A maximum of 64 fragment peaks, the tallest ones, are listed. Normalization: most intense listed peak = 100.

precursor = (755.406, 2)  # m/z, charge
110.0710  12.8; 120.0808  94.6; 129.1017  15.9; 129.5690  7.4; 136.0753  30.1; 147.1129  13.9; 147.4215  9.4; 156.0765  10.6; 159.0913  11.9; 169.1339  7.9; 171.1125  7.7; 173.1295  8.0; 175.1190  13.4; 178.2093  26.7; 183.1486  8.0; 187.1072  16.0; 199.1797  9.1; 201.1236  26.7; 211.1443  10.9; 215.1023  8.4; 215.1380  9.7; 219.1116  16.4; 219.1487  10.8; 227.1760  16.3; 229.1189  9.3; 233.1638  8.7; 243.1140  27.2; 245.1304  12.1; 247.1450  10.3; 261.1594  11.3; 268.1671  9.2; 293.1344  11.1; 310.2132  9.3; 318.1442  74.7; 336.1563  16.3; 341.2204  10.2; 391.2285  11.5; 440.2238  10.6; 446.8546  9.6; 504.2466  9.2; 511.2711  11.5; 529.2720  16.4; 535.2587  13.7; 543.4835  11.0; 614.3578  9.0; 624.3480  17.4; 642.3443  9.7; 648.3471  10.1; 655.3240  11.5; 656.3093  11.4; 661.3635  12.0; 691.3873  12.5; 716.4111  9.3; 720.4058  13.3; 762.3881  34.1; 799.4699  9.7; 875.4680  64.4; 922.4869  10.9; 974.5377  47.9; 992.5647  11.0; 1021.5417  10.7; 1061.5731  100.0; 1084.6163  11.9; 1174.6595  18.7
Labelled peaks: y1+ +H = 156.0765, y2+ +H = 293.1344, y4+ +LE = 535.2587, y5+ +L = 648.3471, y6+ +N = 762.3881, y7+ +I = 875.4680, y8+ +V = 974.5377, y9+ +S = 1061.5731, y10+ +L = 1174.6595, y11++ +F = 661.3635, b3+ +STF = 336.1563, b3-H2O+ = 318.1442, internal LS-CO = 173.1295, internal SV = 187.1072, internal LL-CO = 199.1797, internal LS = 201.1236, internal LL = 227.1760, internal FL-CO = 233.1638, internal FL = 261.1594, internal INL = 341.2204, imm(H) = 110.0710, imm(F) = 120.0808
Likeliest peptide: STFLSVINLLEHH
Estimated probability: 99%
Not ruled out: none
PTMs: none | Formula: C69H108N18O20 | Matched intensity: 55% | Cleavages seen: 10 of 12 | Neutral mass: 1508.797 Da | Specificity: one end was not made by the enzyme | Order not shown by the fragments: S1-T2, L10-E11

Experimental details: Sample conditions: run type: standard; material: synthetic tryptic peptide pool. Tandem mass spectra were obtained on Orbitrap Fusion ETD by means of HCD fragmentation. Source: synthetic peptides.